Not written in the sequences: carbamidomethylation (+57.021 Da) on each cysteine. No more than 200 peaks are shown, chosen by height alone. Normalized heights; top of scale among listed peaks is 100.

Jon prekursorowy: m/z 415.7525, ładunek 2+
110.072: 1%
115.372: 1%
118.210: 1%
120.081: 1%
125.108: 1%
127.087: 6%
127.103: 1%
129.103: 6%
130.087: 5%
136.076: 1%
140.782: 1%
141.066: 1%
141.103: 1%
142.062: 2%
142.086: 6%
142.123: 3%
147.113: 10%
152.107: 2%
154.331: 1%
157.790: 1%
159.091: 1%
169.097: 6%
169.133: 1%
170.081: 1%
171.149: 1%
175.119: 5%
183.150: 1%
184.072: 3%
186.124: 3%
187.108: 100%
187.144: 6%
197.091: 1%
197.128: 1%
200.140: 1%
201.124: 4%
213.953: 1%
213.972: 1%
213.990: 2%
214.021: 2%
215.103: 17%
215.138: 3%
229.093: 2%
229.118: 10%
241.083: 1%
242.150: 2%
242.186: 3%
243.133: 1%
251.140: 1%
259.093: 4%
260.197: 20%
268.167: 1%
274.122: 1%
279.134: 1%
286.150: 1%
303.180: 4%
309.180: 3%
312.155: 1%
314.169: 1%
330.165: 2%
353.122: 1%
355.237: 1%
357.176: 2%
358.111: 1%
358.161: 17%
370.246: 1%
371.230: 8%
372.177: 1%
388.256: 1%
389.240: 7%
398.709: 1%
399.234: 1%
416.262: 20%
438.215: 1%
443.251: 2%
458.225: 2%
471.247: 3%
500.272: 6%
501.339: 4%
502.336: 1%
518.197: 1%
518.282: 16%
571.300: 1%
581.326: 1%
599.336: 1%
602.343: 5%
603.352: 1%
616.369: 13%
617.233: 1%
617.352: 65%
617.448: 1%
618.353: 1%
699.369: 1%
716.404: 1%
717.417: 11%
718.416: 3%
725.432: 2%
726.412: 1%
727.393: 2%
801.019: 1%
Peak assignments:
| m/z | ion |
|---|---|
| 147.11 | y1 |
| 260.20 | y2 |
| 388.26 | y3 |
| 501.34 | y4 |
| 616.37 | y5 |
| 717.42 | y6 |
| 215.14 | b2 |
| 330.17 | b3 |
| 443.25 | b4 |
| 571.30 | b5 |
| 129.10 | y1-H2O |
| 130.09 | y1-NH3 |
| 242.19 | y2-H2O |
| 370.25 | y3-H2O |
| 371.23 | y3-NH3 |
| 599.34 | y5-NH3 |
| 197.13 | b2-H2O |
| 312.16 | b3-H2O |
| 187.14 | a2 |
| 355.24 | int LQL |
| 357.18 | int DLQ |
| 458.23 | int TDLQ |
| 718.42 | y6 M+1 |
Plausible peptides: {"LTDLQLK": "near certain"}
Modifications: none
Chemical formula: C37H67N9O12
Theoretical neutral mass: 829.4909 Da
Precursor mass error: -0.6 ppm
Cleavages seen: 6 of 6
Observed mass: 829.490 Da
Order not fixed by the main ion series: none

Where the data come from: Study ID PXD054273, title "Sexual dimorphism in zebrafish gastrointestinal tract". The sample was sourced from Danio rerio. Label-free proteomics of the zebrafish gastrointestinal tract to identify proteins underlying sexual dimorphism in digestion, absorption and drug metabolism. The sample: material: gastrointestinal tract. The proteins underwent trypsin digestion. Spectra were acquired by HCD fragmentation; the instrument was Q Exactive HF.